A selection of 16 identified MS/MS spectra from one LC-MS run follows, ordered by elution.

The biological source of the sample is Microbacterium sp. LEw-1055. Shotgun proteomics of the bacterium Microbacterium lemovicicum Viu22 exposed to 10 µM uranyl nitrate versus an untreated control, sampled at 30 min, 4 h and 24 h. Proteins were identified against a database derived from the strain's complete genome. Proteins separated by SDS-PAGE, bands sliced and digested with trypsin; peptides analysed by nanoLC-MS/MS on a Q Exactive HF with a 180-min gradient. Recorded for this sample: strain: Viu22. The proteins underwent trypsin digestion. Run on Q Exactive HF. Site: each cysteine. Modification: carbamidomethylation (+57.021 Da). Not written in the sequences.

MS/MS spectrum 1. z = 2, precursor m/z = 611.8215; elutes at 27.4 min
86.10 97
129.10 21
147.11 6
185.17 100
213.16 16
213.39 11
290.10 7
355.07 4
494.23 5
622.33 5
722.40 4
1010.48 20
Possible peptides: {"VISSDVKESMK": "strong, 90%"}
Chemical formula: C51H91N13O19S
Theoretical neutral mass: 1221.6275 Da
Ion assignments: 86.10 (immonium L/I) | 129.10 (y1-H2O) | 147.11 (y1) | 185.17 (a2) | 213.16 (b2) | 290.10 (internal SSD) | 494.23 (y4) | 622.33 (y5) | 1010.48 (y9)

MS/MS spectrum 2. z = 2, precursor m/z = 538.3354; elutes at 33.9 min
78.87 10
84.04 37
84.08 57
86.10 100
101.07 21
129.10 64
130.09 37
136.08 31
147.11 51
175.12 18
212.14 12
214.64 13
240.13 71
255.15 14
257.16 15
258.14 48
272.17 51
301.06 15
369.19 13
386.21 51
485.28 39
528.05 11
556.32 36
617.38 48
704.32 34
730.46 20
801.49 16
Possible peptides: {"RVVVYIAQK": "very strong, 99%"}
Chemical formula: C50H86N14O12
Theoretical neutral mass: 1074.6550 Da
Ion assignments: 84.04 (immonium Q-NH3) | 84.08 (immonium K-NH3) | 86.10 (immonium L/I) | 101.07 (immonium Q) | 129.10 (y1-H2O) | 130.09 (y1-NH3) | 136.08 (immonium Y) | 147.11 (y1) | 257.16 (y2-H2O) | 258.14 (y2-NH3) | 617.38 (b5) | 730.46 (b6) | 801.49 (b7)

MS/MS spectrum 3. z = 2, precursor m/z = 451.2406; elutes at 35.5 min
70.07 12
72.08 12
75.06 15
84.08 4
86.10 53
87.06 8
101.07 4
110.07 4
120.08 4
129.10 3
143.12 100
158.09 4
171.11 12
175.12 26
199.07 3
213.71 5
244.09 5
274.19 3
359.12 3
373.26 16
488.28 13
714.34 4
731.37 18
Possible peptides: {"GINEDVVR": "very strong, 99%"}
Chemical formula: C37H64N12O14
Theoretical neutral mass: 900.4665 Da
Ion assignments: 72.08 (immonium V) | 86.10 (immonium L/I) | 87.06 (immonium N) | 143.12 (a2) | 158.09 (y1-NH3) | 171.11 (b2) | 175.12 (y1) | 244.09 (internal NE) | 274.19 (y2) | 373.26 (y3) | 488.28 (y4) | 714.34 (y6-NH3) | 731.37 (y6)

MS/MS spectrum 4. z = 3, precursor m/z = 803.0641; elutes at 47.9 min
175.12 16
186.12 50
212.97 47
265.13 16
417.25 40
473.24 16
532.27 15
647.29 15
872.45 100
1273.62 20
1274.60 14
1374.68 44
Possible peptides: {"GTGKEQSMTITGGSSLPKDDIER": "strong, 90%"}
Chemical formula: C98H167N29O39S
Theoretical neutral mass: 2406.1697 Da
Ion assignments: 175.12 (y1) | 186.12 (internal GK) | 417.25 (y3) | 473.24 (b5) | 532.27 (y4) | 647.29 (y5) | 872.45 (y7) | 1273.62 (y12) | 1374.68 (y13)

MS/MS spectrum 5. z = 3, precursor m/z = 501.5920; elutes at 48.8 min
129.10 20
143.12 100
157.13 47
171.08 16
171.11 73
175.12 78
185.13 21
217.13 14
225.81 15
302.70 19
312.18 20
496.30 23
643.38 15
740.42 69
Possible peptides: {"VATSSETSPFALHR": "strong, 90%"}
Chemical formula: C65H103N19O22
Theoretical neutral mass: 1501.7525 Da
Ion assignments: 143.12 (a2) | 157.13 (internal AL-CO) | 171.11 (b2) | 175.12 (y1) | 185.13 (internal AL) | 312.18 (y2) | 496.30 (y4) | 740.42 (y6)

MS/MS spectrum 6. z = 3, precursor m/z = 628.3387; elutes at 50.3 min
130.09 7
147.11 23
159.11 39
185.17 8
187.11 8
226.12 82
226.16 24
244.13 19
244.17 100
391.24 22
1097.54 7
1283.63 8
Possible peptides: {"GSVISVGQKEHEQIFPK": "strong, 90%"}
Chemical formula: C84H135N23O26
Theoretical neutral mass: 1881.9949 Da
Ion assignments: 130.09 (y1-NH3) | 147.11 (y1) | 159.11 (internal SV-CO) | 187.11 (internal SV) | 226.12 (b3-H2O) | 226.16 (y2-H2O) | 244.13 (b3) | 244.17 (y2) | 391.24 (y3)

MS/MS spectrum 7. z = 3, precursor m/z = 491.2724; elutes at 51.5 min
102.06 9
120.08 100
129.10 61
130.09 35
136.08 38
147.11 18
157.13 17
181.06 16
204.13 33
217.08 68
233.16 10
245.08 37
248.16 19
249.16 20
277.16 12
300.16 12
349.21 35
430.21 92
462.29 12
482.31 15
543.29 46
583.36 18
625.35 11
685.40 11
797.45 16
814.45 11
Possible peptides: {"RSGELPFLRPDGK": "strong, 90%"}
Chemical formula: C65H106N20O19
Theoretical neutral mass: 1470.7943 Da
Ion assignments: 102.06 (immonium E) | 120.08 (immonium F) | 129.10 (y1-H2O) | 130.09 (y1-NH3) | 147.11 (y1) | 204.13 (y2) | 300.16 (internal GEL) | 430.21 (b4) | 543.29 (b5) | 685.40 (y6) | 814.45 (y7-H2O)

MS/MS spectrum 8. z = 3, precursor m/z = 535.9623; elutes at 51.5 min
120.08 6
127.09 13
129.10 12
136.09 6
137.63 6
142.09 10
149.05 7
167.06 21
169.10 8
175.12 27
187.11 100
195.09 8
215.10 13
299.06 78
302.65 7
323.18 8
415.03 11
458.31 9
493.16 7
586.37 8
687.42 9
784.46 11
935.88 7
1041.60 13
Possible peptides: {"DVAAAHGVTPTQAVLR": "strong, 90%"}
Chemical formula: C69H116N22O22
Theoretical neutral mass: 1604.8635 Da
Ion assignments: 175.12 (y1) | 187.11 (a2) | 195.09 (internal HG) | 215.10 (b2) | 458.31 (y4) | 586.37 (y5) | 687.42 (y6) | 784.46 (y7) | 1041.60 (y10)

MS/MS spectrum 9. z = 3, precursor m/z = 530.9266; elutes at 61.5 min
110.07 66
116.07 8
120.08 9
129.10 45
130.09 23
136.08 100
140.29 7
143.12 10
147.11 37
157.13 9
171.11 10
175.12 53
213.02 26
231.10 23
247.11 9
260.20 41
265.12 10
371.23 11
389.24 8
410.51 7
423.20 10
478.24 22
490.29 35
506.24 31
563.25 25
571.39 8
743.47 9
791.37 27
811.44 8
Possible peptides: {"EGSLHGIDEYTELK": "strong, 90%"}
Chemical formula: C69H107N17O26
Theoretical neutral mass: 1589.7573 Da
Ion assignments: 110.07 (immonium H) | 129.10 (y1-H2O) | 130.09 (y1-NH3) | 136.08 (immonium Y) | 143.12 (internal GI-CO) | 147.11 (y1) | 171.11 (internal GI) | 231.10 (internal TE) | 247.11 (internal YT-H2O) | 260.20 (y2) | 265.12 (internal YT) | 371.23 (y3-H2O) | 389.24 (y3) | 423.20 (internal HGID) | 490.29 (y4) | 506.24 (b5-H2O) | 563.25 (b6-H2O) | 791.37 (b8-H2O)

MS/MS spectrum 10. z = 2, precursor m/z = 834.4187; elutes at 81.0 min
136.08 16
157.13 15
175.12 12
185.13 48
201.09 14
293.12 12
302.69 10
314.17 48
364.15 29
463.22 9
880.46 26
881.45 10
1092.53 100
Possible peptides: {"IAEYVPDQSFTLER": "strong, 90%"}
Chemical formula: C75H114N18O25
Theoretical neutral mass: 1666.8203 Da
Ion assignments: 136.08 (immonium Y) | 157.13 (a2) | 175.12 (y1) | 185.13 (b2) | 201.09 (internal AE) | 293.12 (internal EY) | 314.17 (b3) | 364.15 (internal AEY) | 463.22 (internal AEYV) | 880.46 (y7) | 1092.53 (y9)

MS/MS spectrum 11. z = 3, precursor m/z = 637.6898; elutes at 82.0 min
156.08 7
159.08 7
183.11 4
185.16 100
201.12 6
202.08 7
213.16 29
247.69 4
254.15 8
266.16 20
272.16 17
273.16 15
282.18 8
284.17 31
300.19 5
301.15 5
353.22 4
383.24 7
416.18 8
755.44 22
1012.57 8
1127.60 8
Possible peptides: {"VISALSGGVDSAVSTALVHK": "strong, 90%"}
Chemical formula: C83H143N23O28
Theoretical neutral mass: 1910.0473 Da
Source protein: Glutamine-hydrolyzing GMP synthase (guaA, A0ACD4B9A3)
Ion assignments: 159.08 (internal SA) | 183.11 (internal IS-H2O) | 185.16 (a2) | 201.12 (internal IS) | 202.08 (internal SGG) | 213.16 (b2) | 254.15 (internal ISA-H2O) | 266.16 (y2-H2O) | 272.16 (internal ISA) | 282.18 (b3-H2O) | 284.17 (y2) | 300.19 (b3) | 301.15 (internal SGGV) | 353.22 (b4-H2O) | 383.24 (y3) | 755.44 (y7) | 1012.57 (y10) | 1127.60 (y11)

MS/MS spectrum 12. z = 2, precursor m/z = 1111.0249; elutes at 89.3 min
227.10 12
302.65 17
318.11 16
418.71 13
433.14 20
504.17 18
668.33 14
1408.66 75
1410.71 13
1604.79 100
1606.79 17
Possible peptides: {"ADMDALPVPEQTGLDYASTAR": "strong, 90%"}
Chemical formula: C94H149N25O35S
Theoretical neutral mass: 2220.0369 Da
Ion assignments: 318.11 (b3) | 433.14 (b4) | 504.17 (b5) | 668.33 (y6) | 1408.66 (y13) | 1604.79 (y15)

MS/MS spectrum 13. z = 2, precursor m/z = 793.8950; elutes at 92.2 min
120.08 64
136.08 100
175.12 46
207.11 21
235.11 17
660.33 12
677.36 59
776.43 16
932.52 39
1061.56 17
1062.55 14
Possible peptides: {"YASGFEGVVPYIER": "strong, 90%"}
Chemical formula: C74H107N17O22
Theoretical neutral mass: 1585.7777 Da
Ion assignments: 120.08 (immonium F) | 136.08 (immonium Y) | 175.12 (y1) | 207.11 (a2) | 235.11 (b2) | 660.33 (y5-NH3) | 677.36 (y5) | 776.43 (y6) | 932.52 (y8) | 1061.56 (y9)

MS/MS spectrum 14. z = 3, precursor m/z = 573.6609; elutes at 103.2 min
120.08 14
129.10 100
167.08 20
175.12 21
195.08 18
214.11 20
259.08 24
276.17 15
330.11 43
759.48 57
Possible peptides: {"[Gln->pyro-Glu]-QM[Oxidation]ALELFKPFVIKR": "strong, 90%"}
Chemical formula: C82H131N19O19S
Theoretical neutral mass: 1717.9589 Da
Ion assignments: 120.08 (immonium F) | 175.12 (y1) | 195.08 (b2-CH4SO) | 259.08 (b2) | 276.17 (internal FK) | 330.11 (b3) | 759.48 (y6)

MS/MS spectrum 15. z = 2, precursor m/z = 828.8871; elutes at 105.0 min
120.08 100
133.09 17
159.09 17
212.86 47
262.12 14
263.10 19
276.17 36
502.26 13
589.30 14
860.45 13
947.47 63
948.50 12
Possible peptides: {"FDFNWSSALSPETR": "strong, 90%"}
Chemical formula: C75H105N19O24
Theoretical neutral mass: 1655.7580 Da
Ion assignments: 120.08 (immonium F) | 159.09 (immonium W) | 262.12 (internal FN) | 263.10 (b2) | 276.17 (y2) | 502.26 (y4) | 589.30 (y5) | 860.45 (y8) | 947.47 (y9)

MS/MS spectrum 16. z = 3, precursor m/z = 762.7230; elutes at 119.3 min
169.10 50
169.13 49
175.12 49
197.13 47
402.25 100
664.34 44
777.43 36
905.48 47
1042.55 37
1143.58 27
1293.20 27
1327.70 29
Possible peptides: {"VPAGTDVDFGALTHQLFDNLR": "strong, 90%"}
Chemical formula: C102H156N28O32
Theoretical neutral mass: 2285.1440 Da
Ion assignments: 169.10 (internal PA) | 169.13 (a2) | 175.12 (y1) | 197.13 (b2) | 402.25 (y3) | 664.34 (y5) | 777.43 (y6) | 905.48 (y7) | 1042.55 (y8) | 1143.58 (b12) | 1327.70 (y11)